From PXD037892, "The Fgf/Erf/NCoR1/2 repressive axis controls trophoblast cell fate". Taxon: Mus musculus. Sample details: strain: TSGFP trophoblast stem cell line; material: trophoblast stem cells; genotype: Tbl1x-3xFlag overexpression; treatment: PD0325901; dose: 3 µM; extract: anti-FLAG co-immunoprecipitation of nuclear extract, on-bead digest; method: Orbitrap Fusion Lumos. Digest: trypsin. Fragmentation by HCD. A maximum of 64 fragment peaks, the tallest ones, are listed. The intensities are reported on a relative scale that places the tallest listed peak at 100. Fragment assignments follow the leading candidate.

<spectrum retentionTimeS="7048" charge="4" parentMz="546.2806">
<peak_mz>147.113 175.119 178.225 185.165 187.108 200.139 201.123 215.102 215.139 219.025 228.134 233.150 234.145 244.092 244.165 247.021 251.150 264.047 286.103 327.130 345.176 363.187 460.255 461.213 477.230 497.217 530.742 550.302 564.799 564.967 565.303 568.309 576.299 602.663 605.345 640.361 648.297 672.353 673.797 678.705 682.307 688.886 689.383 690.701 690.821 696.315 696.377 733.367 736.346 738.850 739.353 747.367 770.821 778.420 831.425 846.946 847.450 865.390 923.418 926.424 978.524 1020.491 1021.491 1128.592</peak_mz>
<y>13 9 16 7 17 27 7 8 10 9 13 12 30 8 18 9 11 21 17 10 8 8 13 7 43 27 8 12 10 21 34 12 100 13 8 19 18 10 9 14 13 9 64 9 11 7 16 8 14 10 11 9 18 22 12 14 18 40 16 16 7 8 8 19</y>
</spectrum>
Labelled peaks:
  147.11 y1+
  234.15 y2+
  363.19 y3+
  477.23 y4+
  576.30 y5+
  689.38 y6+
  1128.59 y10+
  564.80 y10++
  778.42 y14++
  846.95 y15++
  564.97 y15+++
  602.66 y16+++
  640.36 y17+++
  264.05 b2+
  926.42 b8+
  690.82 b12++
  747.37 b13++
  345.18 y3-H2O+
  672.35 y6-NH3+
  247.02 b2-NH3+
  682.31 b12-NH3++
  738.85 b13-NH3++
  200.14 int(NI-CO)
  228.13 int(NI)
  244.09 int(NE)
  251.15 int(LH)
  327.13 int(PDN)
  565.30 y15+++ isotope
  739.35 b13-NH3++ isotope
  847.45 y15++ isotope
Match: C[+45.9877]NILHADIKPDNILVNESK, 99%
Modified residues: methylthio (MMTS) blocking on C1
Monoisotopic mass: 2181.0922 Da
Intensity explained: 59%
Backbone bonds with an ion: 13 of 18